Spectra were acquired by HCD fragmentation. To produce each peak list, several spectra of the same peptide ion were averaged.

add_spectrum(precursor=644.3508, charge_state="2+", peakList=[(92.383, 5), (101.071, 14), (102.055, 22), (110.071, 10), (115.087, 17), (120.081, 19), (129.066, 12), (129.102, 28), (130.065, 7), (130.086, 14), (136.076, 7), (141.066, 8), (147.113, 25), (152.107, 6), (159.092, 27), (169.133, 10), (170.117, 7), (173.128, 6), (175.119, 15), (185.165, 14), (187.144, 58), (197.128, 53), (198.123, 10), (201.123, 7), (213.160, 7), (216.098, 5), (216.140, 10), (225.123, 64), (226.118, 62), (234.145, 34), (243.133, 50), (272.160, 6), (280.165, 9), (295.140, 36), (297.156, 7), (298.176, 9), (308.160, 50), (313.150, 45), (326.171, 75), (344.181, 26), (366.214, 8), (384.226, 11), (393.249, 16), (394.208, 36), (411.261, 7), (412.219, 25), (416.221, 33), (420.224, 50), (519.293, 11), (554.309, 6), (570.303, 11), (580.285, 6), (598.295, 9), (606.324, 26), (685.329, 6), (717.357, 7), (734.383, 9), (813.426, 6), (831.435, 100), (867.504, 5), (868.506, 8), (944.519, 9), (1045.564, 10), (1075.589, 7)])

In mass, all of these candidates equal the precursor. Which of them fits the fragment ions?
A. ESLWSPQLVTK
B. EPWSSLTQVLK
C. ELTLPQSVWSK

Result: C, ELTLPQSVWSK.

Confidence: very strong
Ions assigned:
  101.071 Imm-Q
  102.055 a1
  129.102 y1-H2O
  130.086 y1-NH3
  147.113 y1
  159.092 Imm-W
  198.123 internal PQ-CO
  216.098 internal QS
  225.123 b2-H2O
  226.118 internal PQ
  234.145 y2
  243.133 b2
  295.140 internal PQS-H2O
  313.150 internal PQS
  326.171 b3-H2O
  344.181 b3
  412.219 internal PQSV
  416.221 y7++
  420.224 y3
  519.293 y4
  598.295 internal PQSVW
  606.324 y5
  685.329 internal PQSVWS
  717.357 y6-NH3
  734.383 y6
  813.426 y7-H2O
  831.435 y7
  944.519 y8
  1045.564 y9